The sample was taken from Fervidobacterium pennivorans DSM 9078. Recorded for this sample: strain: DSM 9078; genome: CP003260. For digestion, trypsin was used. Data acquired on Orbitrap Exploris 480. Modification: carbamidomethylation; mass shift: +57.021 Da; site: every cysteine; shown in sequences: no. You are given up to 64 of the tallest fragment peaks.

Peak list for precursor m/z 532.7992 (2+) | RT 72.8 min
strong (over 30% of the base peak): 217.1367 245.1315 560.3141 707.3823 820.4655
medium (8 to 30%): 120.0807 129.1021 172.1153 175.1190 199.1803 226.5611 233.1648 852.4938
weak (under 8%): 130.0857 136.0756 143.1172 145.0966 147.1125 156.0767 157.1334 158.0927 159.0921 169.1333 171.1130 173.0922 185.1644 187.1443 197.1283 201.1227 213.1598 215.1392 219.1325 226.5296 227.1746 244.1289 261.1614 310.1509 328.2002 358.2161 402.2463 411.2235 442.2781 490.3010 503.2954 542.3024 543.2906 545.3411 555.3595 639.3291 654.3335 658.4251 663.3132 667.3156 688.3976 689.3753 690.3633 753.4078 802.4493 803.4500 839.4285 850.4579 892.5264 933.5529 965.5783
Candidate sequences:
1. MILFGTGGIR | confident
Modified residues: none
Molecular formula: C48H81N13O12S
Theoretical neutral mass: 1063.5848 Da
Share of listed intensity explained: 71%
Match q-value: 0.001
Species: Fervidobacterium pennivorans
Interpreted peaks: 175.1190 is y1, 402.2463 is y4, 503.2954 is y5, 560.3141 is y6, 707.3823 is y7, 820.4655 is y8, 933.5529 is y9, 245.1315 is b2, 358.2161 is b3, 158.0927 is y1-NH3, 328.2002 is y3-NH3, 542.3024 is y6-H2O, 543.2906 is y6-NH3, 689.3753 is y7-H2O, 690.3633 is y7-NH3, 802.4493 is y8-H2O, 803.4500 is y8-NH3, 217.1367 is a2, 143.1172 is int. GI-CO, 171.1130 is int. GI, 199.1803 is int. IL-CO, 227.1746 is int. IL, 233.1648 is int. LF-CO, 261.1614 is int. LF, 120.0807 is Imm-F